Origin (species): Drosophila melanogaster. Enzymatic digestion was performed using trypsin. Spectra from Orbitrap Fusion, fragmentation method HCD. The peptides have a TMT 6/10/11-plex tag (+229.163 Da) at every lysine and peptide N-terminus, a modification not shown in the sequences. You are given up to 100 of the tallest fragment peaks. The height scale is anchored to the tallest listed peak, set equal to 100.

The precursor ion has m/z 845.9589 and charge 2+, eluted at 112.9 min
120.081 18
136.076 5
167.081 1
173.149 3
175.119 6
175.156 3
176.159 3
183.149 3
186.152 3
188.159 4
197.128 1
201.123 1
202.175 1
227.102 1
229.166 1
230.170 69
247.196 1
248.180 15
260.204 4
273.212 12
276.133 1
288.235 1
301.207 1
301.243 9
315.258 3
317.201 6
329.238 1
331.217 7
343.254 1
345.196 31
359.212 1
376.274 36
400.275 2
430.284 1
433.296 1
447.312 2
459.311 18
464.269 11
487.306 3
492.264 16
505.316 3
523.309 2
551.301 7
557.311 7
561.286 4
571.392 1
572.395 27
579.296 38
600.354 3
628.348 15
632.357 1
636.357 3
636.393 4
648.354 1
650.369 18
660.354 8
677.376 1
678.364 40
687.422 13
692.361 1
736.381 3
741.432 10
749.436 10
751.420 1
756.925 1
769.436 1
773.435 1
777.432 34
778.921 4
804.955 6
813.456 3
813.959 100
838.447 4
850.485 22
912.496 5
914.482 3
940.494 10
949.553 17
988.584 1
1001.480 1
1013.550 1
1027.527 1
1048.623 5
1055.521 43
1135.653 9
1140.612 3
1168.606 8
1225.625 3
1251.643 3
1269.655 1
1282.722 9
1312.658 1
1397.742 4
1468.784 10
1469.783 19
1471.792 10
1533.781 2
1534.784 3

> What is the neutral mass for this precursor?
Taking the proton mass 1.00728 off the m/z and then multiplying by 2 gives 1689.903 Da.

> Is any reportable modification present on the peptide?
Yes, the peptide bears oxidation on M9.

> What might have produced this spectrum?
* DFSVVYDLM[Oxidation]K: 0.99

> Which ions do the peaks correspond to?
376.274 (y1), 523.309 (y2), 636.393 (y3), 751.420 (y4), 914.482 (y5), 1013.550 (y6), 345.196 (b1), 492.264 (b2), 579.296 (b3), 678.364 (b4), 777.432 (b5), 940.494 (b6), 1055.521 (b7), 1168.606 (b8), 459.311 (y2-CH4SO), 572.395 (y3-CH4SO), 687.422 (y4-CH4SO), 850.485 (y5-CH4SO), 949.553 (y6-CH4SO), 1048.623 (y7-CH4SO), 1135.653 (y8-CH4SO), 1282.722 (y9-CH4SO), 561.286 (b3-H2O), 660.354 (b4-H2O), 1251.643 (b9-CH4SO), 317.201 (a1), 464.269 (a2), 551.301 (a3), 650.369 (a4), 749.436 (a5), 912.496 (a6), 1027.527 (a7), 1140.612 (a8), 813.959 (precursor-CH4SO++), 120.081 (imm. F), 136.076 (imm. Y), 230.170 (tag ion)

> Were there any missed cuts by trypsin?
Zero.